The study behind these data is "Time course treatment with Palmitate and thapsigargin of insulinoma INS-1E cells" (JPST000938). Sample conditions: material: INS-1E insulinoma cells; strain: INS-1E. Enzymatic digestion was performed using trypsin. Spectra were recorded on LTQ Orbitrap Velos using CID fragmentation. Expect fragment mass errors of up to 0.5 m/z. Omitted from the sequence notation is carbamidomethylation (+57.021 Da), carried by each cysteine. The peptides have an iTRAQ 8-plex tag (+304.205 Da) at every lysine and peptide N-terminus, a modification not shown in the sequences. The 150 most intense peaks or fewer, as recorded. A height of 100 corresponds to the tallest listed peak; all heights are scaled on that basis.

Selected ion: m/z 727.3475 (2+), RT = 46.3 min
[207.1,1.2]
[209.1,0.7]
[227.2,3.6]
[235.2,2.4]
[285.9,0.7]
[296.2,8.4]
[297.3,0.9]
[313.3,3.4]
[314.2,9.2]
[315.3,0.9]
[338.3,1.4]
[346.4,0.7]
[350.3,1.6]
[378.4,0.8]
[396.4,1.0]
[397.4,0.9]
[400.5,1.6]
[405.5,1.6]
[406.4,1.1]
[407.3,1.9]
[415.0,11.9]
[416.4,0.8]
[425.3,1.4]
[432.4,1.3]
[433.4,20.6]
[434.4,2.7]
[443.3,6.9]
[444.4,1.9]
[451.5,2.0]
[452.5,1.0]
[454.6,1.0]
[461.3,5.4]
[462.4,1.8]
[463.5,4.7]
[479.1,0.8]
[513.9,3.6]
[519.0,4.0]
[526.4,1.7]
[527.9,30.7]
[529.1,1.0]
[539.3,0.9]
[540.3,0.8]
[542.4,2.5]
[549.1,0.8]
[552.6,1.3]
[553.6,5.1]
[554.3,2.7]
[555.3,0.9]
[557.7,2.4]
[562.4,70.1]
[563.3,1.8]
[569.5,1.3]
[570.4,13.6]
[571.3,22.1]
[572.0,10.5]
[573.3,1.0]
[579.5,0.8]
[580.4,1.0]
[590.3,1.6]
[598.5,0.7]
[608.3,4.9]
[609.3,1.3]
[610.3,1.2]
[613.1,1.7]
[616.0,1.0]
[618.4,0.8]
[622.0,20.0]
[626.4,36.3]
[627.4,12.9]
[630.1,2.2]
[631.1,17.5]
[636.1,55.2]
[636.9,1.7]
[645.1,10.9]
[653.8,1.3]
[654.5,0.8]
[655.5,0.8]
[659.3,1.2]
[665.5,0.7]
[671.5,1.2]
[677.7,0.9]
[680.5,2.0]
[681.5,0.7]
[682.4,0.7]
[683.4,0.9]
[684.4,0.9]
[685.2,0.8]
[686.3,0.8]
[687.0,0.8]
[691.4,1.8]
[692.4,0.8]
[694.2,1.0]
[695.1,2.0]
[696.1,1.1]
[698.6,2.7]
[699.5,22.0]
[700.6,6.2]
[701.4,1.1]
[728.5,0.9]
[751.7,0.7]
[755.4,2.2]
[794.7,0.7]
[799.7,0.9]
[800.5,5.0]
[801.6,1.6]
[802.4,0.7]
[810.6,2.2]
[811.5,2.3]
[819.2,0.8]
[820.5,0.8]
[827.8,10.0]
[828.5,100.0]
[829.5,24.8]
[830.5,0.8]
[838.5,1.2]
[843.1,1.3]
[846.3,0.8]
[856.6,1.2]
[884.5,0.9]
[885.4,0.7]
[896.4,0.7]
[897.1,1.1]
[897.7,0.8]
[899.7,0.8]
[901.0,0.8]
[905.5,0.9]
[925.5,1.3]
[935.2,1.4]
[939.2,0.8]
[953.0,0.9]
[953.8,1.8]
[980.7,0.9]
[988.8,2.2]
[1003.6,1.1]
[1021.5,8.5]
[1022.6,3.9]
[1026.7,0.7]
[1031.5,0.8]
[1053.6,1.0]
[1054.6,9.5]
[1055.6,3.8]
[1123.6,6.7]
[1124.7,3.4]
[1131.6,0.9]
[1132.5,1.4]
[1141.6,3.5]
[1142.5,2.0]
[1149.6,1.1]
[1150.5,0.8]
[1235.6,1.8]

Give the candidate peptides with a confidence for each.
- QHEEPESFF - secure

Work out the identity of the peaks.
m/z 296.2: y2-NH3
m/z 313.3: y2
m/z 415.0: b4^2
m/z 433.4: b1
m/z 434.4: b1+i
m/z 527.9: b6^2
m/z 542.4: a2
m/z 562.4: b7-H2O^2
m/z 570.4: b2
m/z 571.3: b7^2
m/z 608.3: y5-H2O
m/z 609.3: y5-H2O+i
m/z 626.4: y5
m/z 627.4: y5+i
m/z 636.1: b8-H2O^2
m/z 645.1: b8^2
m/z 699.5: b3
m/z 700.6: b3+i
m/z 755.4: y6
m/z 800.5: a4
m/z 810.6: b4-H2O
m/z 811.5: b4-NH3
m/z 828.5: b4
m/z 829.5: b4+i
m/z 1021.5: y8
m/z 1022.6: y8+i
m/z 1054.6: b6
m/z 1055.6: b6+i
m/z 1123.6: b7-H2O
m/z 1141.6: b7
m/z 1142.5: b7+i

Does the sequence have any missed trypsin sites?
None were missed.

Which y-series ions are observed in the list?
y2, y5, y6 and y8.

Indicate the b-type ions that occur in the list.
b1, b2, b3, b4, b6, b7 and b8.

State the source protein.
Protein SET (Set, Q63945, Rattus norvegicus), residues 194 to 202; the same sequence is also encoded elsewhere (other genes: 3).